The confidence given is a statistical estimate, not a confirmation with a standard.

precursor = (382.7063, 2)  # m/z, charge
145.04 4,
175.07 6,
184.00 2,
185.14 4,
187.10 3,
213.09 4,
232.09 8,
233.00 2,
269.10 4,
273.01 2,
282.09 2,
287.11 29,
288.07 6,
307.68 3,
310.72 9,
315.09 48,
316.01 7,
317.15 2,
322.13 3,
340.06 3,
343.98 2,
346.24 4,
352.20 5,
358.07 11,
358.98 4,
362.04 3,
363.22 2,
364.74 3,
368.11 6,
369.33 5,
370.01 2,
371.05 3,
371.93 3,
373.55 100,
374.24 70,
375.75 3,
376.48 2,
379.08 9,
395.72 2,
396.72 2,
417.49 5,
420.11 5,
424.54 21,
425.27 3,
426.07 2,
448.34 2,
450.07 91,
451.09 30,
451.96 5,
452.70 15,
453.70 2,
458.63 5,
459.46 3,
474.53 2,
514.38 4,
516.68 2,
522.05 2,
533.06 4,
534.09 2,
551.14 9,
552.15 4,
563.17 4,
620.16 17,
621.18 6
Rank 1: GSGIAFGR
Assignment confidence: 98%
Theoretical neutral mass: 763.3977 Da
Error: +0.5 ppm
Cleavages seen: 6 of 7
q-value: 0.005
Observed mass: 763.398 Da
Residues the ladder does not order: G1-S2
Assignments: b2 at 145.04, y1 at 175.07, y2 at 232.09, a4 at 287.11, y6²⁺ at 310.72, b4 at 315.09, a5 at 358.07, b5-H2O at 368.11, precursor-H2O²⁺ at 373.55, y3 at 379.08, y4 at 450.07, y4 isotope at 451.09, y5 at 563.17, y6 at 620.16, y6 isotope at 621.18

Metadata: Proteins were digested with trypsin. Fragmentation technique: CID. MS2 resolution: low (0.5 m/z tolerance).